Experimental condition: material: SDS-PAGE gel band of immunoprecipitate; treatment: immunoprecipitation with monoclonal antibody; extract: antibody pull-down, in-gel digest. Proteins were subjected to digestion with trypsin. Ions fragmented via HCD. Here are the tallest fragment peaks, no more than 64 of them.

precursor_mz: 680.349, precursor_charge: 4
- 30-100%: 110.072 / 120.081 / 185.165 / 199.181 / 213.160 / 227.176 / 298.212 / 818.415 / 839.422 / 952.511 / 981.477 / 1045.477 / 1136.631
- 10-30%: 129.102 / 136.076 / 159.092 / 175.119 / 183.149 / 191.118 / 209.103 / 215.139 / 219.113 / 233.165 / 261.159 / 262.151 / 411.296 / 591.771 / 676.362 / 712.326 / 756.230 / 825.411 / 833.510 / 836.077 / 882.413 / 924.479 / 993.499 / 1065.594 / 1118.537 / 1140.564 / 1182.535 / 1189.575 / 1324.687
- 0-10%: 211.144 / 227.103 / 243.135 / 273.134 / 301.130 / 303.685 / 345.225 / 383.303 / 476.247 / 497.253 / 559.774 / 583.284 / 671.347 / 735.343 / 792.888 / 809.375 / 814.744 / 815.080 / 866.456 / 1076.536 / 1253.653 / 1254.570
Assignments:
m/z 175.119: y1
m/z 345.225: y3
m/z 735.343: y6
m/z 882.413: y7
m/z 1045.477: y8
m/z 1182.535: y9
m/z 591.771: y9++
m/z 792.888: y13++
m/z 836.077: y21+++
m/z 213.160: b2
m/z 924.479: b8
m/z 671.347: y6-CH4SO
m/z 818.415: y7-CH4SO
m/z 981.477: y8-CH4SO
m/z 1118.537: y9-CH4SO
m/z 559.774: y9-CH4SO++
m/z 1189.575: y10-CH4SO
m/z 185.165: a2
m/z 110.072: Imm-H
m/z 120.081: Imm-F
m/z 136.076: Imm-Y
Peptide: VLEARPEEPIAFLAHYFENM[+15.9949]GLR
Conf.: fairly confident, 90%
Mods: oxidation on M20
Molecular formula: C124H188N32O35S
Calculated mass: 2717.3636 Da
Protein: Tubulin polyglutamylase complex subunit 1 (TPGS1, Q6ZTW0)
Organism: Homo sapiens
Measured neutral mass: 2717.367 Da
Order not fixed by the main ion series: V1-L2, E3-E8, P9-I10, A11-A14, E18-M20, G21-L22